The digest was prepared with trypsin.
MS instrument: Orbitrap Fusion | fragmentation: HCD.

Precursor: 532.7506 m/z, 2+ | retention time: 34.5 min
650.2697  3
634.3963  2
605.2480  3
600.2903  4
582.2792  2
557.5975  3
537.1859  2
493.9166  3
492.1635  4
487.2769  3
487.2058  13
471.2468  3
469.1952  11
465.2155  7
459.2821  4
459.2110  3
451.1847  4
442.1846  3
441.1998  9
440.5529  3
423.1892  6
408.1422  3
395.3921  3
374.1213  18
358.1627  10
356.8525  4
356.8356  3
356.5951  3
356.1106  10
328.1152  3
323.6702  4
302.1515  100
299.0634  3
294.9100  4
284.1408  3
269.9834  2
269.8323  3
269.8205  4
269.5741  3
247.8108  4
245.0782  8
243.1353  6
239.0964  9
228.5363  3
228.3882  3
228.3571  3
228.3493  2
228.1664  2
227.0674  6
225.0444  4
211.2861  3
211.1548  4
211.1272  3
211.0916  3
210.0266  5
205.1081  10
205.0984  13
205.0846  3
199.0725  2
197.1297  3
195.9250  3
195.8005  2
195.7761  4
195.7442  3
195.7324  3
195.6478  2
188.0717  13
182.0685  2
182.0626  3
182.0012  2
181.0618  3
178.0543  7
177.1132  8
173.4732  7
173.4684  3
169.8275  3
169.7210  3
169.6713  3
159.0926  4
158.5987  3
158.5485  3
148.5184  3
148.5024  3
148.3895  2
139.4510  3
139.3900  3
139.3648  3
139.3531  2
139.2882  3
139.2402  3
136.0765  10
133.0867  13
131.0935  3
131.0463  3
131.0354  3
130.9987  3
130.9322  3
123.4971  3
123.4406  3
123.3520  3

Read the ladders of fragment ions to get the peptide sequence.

Converting the precursor at m/z 532.7506 (2+) to neutral mass gives 1063.487 Da.

From the C-terminus, the y series, with water plus one proton (19.018) as its origin:
y1 205.0984: +186.0806 = W
y2 302.1515: +97.0531 = P
y3 465.2155: +163.0640 = Y
Gap between the last y ion and the whole peptide (MH+): 599.28 = residues left unassigned

From the N-terminus, the b series, with one proton (1.007) as its origin:
b2 245.0782: +244.0709 = a gap consistent with D + E, or M(+15.99) + P
b3 374.1213: +129.0431 = E
b4 487.2058: +113.0845 = L/I
b5 600.2903: +113.0845 = L/I
From the final b ion to the whole peptide (MH+ minus water): 446.19 = residues left unassigned

Putting the steps together: <gap 244.0709>ELLYPW. This is not a full sequence. Leu and Ile weigh the same, so both are written L.

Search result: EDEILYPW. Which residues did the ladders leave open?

The gap of 244.0709 is ED, calculated 244.070.
Its calculated mass is 1063.486 Da, and the precursor gives 1063.487.

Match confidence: 0.99
Fragment assignments:
mz,ion
302.1515,y2
374.1213,b3
205.0984,y1
487.2058,b4
469.1952,b4-H2O
356.1106,b3-H2O
136.0765,immonium Y
358.1627,int. DEI
245.0782,b2
465.2155,y3
227.0674,b2-H2O
159.0926,immonium W
600.2903,b5
459.2110,a4
471.2468,int. DEIL
284.1408,y2-H2O
582.2792,b5-H2O